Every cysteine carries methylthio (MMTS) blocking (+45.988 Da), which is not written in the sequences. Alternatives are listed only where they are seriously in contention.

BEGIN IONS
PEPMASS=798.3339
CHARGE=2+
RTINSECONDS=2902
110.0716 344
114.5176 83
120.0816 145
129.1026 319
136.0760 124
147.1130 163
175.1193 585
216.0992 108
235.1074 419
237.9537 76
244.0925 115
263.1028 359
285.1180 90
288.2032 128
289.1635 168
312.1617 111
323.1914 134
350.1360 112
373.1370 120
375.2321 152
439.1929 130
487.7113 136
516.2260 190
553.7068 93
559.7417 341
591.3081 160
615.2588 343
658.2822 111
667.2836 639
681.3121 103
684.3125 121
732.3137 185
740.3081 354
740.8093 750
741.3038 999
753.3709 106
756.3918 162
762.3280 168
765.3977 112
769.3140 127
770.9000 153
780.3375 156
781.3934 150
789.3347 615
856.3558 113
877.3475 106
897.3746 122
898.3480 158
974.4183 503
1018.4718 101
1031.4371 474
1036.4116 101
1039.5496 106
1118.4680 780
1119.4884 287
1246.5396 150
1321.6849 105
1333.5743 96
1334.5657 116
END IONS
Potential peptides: {"DFSQSGPHCSESIR": "99%"}
Calculated mass: 1594.6504 Da
Intensity explained: 62%
Cleavages seen: 12 of 13
Protein's organism: Rattus norvegicus
Observed mass: 1594.653 Da
Order taken from the database: S10-E11
Identified fragments: {"175.1193": "y1", "288.2032": "y2", "375.2321": "y3", "591.3081": "y5", "740.3081": "y6", "439.1929": "y7^2+", "974.4183": "y8", "487.7113": "y8^2+", "1031.4371": "y9", "516.2260": "y9^2+", "1118.4680": "y10", "559.7417": "y10^2+", "1246.5396": "y11", "1333.5743": "y12", "667.2836": "y12^2+", "740.8093": "y13^2+", "263.1028": "b2", "350.1360": "b3", "856.3558": "b8", "615.2588": "y11-17^2+", "658.2822": "y12-18^2+", "732.3137": "y13-17^2+", "235.1074": "a2", "789.3347": "precursor-18^2+", "216.0992": "internal SQ", "110.0716": "Imm-H", "120.0816": "Imm-F"}

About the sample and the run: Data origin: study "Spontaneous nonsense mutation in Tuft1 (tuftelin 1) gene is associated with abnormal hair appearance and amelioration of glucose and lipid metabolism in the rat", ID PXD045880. Species sampled: Rattus norvegicus. Sample details: strain: BXH6 recombinant inbred; material: liver; genotype: wild type. Proteolysis: trypsin. Mass spectrometer Orbitrap Exploris 480, fragmentation HCD.